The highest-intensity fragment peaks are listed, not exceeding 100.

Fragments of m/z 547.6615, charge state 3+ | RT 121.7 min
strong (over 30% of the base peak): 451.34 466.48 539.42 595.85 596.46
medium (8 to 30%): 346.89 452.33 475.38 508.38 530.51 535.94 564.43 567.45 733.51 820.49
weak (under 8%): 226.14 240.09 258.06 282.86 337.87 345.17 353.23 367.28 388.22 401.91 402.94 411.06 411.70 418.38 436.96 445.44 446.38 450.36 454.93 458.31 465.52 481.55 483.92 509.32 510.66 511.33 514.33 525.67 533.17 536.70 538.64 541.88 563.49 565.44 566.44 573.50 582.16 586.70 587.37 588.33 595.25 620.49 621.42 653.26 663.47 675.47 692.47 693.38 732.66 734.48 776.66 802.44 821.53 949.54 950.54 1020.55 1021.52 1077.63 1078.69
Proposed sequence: [+304.2071]-LSDLSEQLK[+304.2071]
Chance of being right: 99%
Molecular formula: C60[13C]14H127N13[15N]4O23
Calculated monoisotopic mass: 1639.9642 Da
Error: -0.9 ppm
Matched intensity: 64%
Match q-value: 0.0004
Source protein: A-kinase anchor protein 9 (AKAP9, Q99996)
Location: 959-967
Measured neutral mass: 1639.963 Da
Annotated peaks: y1 at 451.34; y2 at 564.43; y2^2 at 282.86; y3 at 692.47; y3^2 at 346.89; y5^2 at 454.93; y6^2 at 511.33; b4 at 733.51; b4^2 at 367.28; b5 at 820.49; b6 at 949.54; b6^2 at 475.38; b7 at 1077.63; b7^2 at 539.42; b8^2 at 595.85; b6-H2O^2 at 466.48; b7-H2O^2 at 530.51; y1 iso1 at 452.33; y2 iso1 at 565.44; y3 iso1 at 693.38; b4 iso1 at 734.48; b6 iso1 at 950.54; b7 iso1 at 1078.69

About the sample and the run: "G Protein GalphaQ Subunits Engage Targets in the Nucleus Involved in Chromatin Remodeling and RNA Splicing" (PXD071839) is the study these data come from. Species sampled: Homo sapiens. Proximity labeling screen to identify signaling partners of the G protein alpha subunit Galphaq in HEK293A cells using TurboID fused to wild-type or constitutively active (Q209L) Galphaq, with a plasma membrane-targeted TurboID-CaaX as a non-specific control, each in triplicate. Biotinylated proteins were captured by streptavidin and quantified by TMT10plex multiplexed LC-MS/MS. Experimental condition: strain: HEK293A; material: cells; extract: streptavidin pulldown of biotinylated proteins; multiplexed conditions: Galphaq(Q209L)-TurboID, Galphaq(wild type)-TurboID, TurboID-CaaX control. Digested with trypsin. Note that the data were acquired on Orbitrap Fusion with CID fragmentation. Fragment tolerance: 0.5 m/z.